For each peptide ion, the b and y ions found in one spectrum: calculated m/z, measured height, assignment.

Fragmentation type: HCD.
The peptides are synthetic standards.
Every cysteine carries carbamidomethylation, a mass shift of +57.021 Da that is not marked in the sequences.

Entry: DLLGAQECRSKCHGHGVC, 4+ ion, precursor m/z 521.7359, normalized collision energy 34
(179.048 100) y1
(229.118 46) b2
(278.117 5) y2
(335.138 2) y3
(342.202 3) b3
(413.658 2) y7^2
(472.197 3) y4
(522.251 13) b9^2
(529.219 4) y5
(538.894 5) y13^3
(562.573 7) y14^3
(581.580 35) y15^3
(619.275 22) y16^3
(666.278 2) y6
(679.287 6) y11^2
(743.808 9) y12^2
(807.838 6) y13^2
(826.308 2) y7
(843.356 5) y14^2
(871.867 15) y15^2

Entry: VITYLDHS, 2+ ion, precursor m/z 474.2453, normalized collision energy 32
(213.160 40) b2
(243.109 67) y2
(314.207 4) b3
(358.136 45) y3
(471.220 39) y4
(634.283 25) y5
(735.331 100) y6
(848.415 12) y7

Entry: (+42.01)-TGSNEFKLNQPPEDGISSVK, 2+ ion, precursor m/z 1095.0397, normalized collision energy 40
(147.113 42) y1
(201.087 4) b2
(246.181 25) y2
(288.119 15) b3
(333.213 19) y3
(402.162 19) b4
(420.245 46) y4
(531.205 100) b5
(533.329 6) y5
(581.280 46) b10^2
(590.351 34) y6
(705.378 13) y7
(834.420 5) y8
(919.452 15) b8
(931.473 26) y9
(1028.526 77) y10
(1033.495 12) b9
(1161.553 6) b10
(1383.711 5) y13